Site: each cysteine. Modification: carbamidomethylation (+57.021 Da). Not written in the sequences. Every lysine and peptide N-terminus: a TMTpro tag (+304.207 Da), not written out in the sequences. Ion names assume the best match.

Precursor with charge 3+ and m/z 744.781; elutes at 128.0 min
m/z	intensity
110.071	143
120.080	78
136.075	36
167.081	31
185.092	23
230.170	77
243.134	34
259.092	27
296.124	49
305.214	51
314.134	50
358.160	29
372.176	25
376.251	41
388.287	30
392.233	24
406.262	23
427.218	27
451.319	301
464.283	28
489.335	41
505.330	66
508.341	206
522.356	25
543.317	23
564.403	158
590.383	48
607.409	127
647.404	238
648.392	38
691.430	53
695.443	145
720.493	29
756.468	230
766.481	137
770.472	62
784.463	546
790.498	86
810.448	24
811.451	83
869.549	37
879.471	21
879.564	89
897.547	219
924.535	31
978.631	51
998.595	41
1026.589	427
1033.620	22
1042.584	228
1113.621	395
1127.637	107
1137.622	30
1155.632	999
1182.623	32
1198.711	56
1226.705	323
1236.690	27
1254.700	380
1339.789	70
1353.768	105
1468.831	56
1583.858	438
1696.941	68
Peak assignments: y(1) +K at 451.319, y(2) +L at 564.403, y(3) +M at 695.443, y(4) +A at 766.481, y(5) +L at 879.564, y(6) +V at 978.631, b(1) +A at 376.251, b(2) +L at 489.335, b(3) +T at 590.383, b(4) +G at 647.404, b(5) +H at 784.463, b(6) +L at 897.547, b(7) +E at 1026.589, b(8) +E at 1155.632, b(9) +V at 1254.700, b(10) +V at 1353.768, b(8)-H2O at 1137.622, b(9)-H2O at 1236.690, a(5) at 756.468, a(6) at 869.549, a(7) at 998.595, a(8) at 1127.637, a(9) at 1226.705, internal LE at 243.134, internal EE at 259.092, internal EEV at 358.160, internal LEE at 372.176, immonium H at 110.071, cleaved tag at 305.214
Candidate sequences:
1) ALTGHLEEVVLAMLK - 99%
Mods: only the fixed ones | Calculated mass: 2231.3209 Da | Bond coverage: 14 of 14 | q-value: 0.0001 | Source protein: Annexin A1 (Anxa1, P10107) | Protein positions: 99-113 | Organism: Mus musculus | Stretches of unproven order: none

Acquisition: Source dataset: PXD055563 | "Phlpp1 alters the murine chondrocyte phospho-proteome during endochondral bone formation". Sample species: Mus musculus. Experimental condition: material: chondrocytes; extract: total protein (unenriched); fraction: 08. Digestion of the proteins employed trypsin. What were the spectra measured on? Orbitrap Fusion Lumos.